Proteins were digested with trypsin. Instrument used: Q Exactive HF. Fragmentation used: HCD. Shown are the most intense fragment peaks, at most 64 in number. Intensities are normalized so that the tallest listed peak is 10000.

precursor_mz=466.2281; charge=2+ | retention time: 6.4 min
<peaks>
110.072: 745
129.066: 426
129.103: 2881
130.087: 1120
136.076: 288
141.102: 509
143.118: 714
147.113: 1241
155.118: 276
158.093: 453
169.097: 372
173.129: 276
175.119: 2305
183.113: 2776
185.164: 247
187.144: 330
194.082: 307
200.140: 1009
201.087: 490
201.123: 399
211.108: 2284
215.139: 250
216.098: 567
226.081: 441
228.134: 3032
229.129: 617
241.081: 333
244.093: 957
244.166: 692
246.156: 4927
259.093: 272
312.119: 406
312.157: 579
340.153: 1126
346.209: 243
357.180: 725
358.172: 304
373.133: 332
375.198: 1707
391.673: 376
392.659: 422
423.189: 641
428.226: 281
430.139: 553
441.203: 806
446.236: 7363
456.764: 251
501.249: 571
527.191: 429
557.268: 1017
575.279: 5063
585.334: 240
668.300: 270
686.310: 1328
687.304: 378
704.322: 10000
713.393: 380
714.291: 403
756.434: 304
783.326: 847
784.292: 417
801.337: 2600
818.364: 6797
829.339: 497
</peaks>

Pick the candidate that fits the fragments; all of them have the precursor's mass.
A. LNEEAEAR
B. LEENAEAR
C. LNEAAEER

A.

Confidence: confident, 99%
Fragment matches: 175.119 y1 +R, 246.156 y2 +A, 375.198 y3 +E, 446.236 y4 +A, 575.279 y5 +E, 704.322 y6 +E, 818.364 y7 +N, 228.134 b2 +LN, 357.180 b3 +E, 158.093 y1-NH3, 229.129 y2-NH3, 358.172 y3-NH3, 428.226 y4-H2O, 557.268 y5-H2O, 801.337 y7-NH3, 211.108 b2-NH3, 340.153 b3-NH3, 200.140 a2, 201.087 int(EA), 216.098 int(NE-CO), 226.081 int(NE-H2O), 241.081 int(EE-H2O), 244.093 int(NE), 259.093 int(EE), 373.133 int(NEE)